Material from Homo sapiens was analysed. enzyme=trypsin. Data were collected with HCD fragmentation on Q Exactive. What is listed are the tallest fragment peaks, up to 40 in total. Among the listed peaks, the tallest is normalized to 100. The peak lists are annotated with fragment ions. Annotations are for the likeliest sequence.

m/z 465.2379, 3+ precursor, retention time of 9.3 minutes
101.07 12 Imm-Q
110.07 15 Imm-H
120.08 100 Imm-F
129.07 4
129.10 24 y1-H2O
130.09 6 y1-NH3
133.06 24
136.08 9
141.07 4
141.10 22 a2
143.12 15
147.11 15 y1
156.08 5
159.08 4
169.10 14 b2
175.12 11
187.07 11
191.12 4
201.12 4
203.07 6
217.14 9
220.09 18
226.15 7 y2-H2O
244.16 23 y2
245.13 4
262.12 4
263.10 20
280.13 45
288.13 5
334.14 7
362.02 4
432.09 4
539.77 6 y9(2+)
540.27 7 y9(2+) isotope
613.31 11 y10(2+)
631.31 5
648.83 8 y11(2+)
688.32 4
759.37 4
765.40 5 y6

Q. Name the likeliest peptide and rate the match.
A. PAFGQQHQQQPK [0.99]

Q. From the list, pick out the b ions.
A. b2.

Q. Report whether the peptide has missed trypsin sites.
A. There are none.

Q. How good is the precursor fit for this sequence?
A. Expected m/z 465.2372; deviation +1.5 ppm.